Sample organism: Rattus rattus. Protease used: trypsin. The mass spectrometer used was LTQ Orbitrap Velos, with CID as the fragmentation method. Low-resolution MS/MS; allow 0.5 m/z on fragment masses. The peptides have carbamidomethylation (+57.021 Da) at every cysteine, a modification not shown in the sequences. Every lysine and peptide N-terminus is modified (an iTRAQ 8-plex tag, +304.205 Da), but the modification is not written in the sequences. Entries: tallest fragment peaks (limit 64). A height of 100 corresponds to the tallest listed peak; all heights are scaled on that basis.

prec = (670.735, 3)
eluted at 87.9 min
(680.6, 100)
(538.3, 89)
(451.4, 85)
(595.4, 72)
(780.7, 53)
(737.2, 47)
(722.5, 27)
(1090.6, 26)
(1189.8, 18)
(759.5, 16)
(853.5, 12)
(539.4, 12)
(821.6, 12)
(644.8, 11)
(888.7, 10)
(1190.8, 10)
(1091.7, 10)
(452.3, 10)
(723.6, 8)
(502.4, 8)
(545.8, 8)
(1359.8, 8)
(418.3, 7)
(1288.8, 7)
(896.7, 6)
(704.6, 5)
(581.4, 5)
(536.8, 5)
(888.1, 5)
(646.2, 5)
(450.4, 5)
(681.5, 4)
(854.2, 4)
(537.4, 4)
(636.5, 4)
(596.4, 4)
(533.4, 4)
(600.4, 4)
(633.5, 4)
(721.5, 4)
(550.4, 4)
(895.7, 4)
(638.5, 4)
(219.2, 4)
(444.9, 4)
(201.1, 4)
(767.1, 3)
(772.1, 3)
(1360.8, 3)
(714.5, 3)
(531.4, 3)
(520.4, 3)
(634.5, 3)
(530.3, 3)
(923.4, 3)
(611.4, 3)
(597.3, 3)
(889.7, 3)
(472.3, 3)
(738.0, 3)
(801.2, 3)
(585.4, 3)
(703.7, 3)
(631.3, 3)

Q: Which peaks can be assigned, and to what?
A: [(451.4, "y1 +K"), (538.3, "y2 +S"), (722.5, "y4 +AL"), (821.6, "y5 +V"), (418.3, "b1 +L"), (533.4, "b2 +D"), (759.5, "b4 +LI"), (888.7, "b5 +E"), (1090.6, "b7 +SD"), (545.8, "b7^2"), (1189.8, "b8 +V"), (595.4, "b8^2"), (1288.8, "b9 +V"), (644.8, "b9^2"), (1359.8, "b10 +A"), (680.6, "b10^2"), (737.2, "b11^2 +L"), (780.7, "b12^2 +S"), (520.4, "y2-18"), (633.5, "y3-18"), (452.3, "y1 M+1"), (539.4, "y2 M+1"), (723.6, "y4 M+1"), (889.7, "b5 M+1"), (1091.7, "b7 M+1"), (1190.8, "b8 M+1"), (1360.8, "b10 M+1")]

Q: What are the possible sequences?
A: LDLIESDVVALSK (0.99)